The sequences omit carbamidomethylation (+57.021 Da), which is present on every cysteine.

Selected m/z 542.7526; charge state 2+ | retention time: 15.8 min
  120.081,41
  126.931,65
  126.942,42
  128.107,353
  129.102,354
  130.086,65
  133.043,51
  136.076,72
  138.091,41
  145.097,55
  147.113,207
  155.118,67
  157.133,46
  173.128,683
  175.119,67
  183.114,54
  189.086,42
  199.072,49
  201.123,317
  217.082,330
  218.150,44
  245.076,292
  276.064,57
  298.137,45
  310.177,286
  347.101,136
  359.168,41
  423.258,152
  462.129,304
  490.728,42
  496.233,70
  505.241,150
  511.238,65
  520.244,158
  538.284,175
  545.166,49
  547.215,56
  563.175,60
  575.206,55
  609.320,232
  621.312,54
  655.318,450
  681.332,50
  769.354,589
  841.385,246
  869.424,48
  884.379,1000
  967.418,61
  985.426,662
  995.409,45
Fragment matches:
m/z 147.113: y1
m/z 310.177: y2
m/z 423.258: y3
m/z 538.284: y4
m/z 609.320: y5
m/z 769.354: y6
m/z 884.379: y7
m/z 985.426: y8
m/z 201.123: b2
m/z 547.215: b5
m/z 129.102: y1-H2O
m/z 130.086: y1-NH3
m/z 967.418: y8-H2O
m/z 183.114: b2-H2O
m/z 298.137: b3-H2O
m/z 173.128: a2
m/z 189.086: int TD-CO
m/z 199.072: int TD-H2O
m/z 217.082: int TD
m/z 276.064: int DC
m/z 347.101: int DCA
m/z 462.129: int DCAD
m/z 133.043: imm(C(cam))
m/z 136.076: imm(Y)
Likeliest peptide: VTDCADIYK (very high)
Modifications: only the fixed ones
Chemical formula: C46H73N11O17S
Calculated monoisotopic mass: 1083.4907 Da
Explained intensity: 69%
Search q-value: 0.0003
Precursor neutral mass: 1083.491 Da
Order taken from the database: none

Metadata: The digesting enzyme was trypsin. Fragmentation technique: HCD.